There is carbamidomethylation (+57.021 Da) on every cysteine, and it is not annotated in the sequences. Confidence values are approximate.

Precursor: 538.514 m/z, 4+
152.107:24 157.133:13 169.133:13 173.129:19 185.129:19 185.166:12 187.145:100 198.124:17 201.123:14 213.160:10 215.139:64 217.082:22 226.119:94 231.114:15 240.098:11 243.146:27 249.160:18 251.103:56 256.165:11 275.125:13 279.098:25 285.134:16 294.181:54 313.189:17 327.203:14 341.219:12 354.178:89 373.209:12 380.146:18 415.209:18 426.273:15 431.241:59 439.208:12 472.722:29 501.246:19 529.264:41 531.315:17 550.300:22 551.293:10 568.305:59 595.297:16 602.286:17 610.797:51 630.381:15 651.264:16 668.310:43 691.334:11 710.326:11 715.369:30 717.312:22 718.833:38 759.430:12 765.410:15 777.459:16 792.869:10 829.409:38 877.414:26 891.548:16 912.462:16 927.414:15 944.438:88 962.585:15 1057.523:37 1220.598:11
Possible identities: {"LTPQQFTDYLDNFHHFK": "high, 99%"}
PTMs: none | Molecular formula: C101H139N25O28 | Monoisotopic mass: 2150.0221 Da | Intensity explained: 69% | From protein: Cystathionine beta-lyase (metC, A0A6L9JLS9) | Taxon: Photorhabdus laumondii | Measured neutral mass: 2150.027 Da | Residues whose order the peaks leave open: L1-T2, P3-Q5, N12-H14, F16-K17
Peak assignments: a2+ at 187.145 | internal PQ at 226.119 | internal PQQ at 354.178 | y7+ at 944.438 | b2+ at 215.139 | y3+ at 431.241 | b5+ at 568.305 | internal DY-CO at 251.103 | y2+ at 294.181 | y9++ at 610.797 | y10++ at 668.310 | y8++ at 529.264 | y11++ at 718.833 | y6+ at 829.409 | y8+ at 1057.523 | y7++ at 472.722 | internal DY at 279.098 | internal TD at 217.082 | internal PQQFTD at 717.312 | b5-H2O+ at 550.300 | internal PQQF at 501.246 | y6++ at 415.209 | internal TDY at 380.146 | y9-NH3++ at 602.286 | internal PQ-CO at 198.124 | internal FH at 285.134 | y7-NH3+ at 927.414 | internal HH at 275.125 | y11-NH3++ at 710.326 | b5-H2O+ isotope at 551.293

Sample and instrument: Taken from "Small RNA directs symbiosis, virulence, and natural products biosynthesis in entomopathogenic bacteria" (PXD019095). The biological source of the sample is Photorhabdus laumondii. Peptides were produced with trypsin as the protease. The mass spectrometer was Q Exactive.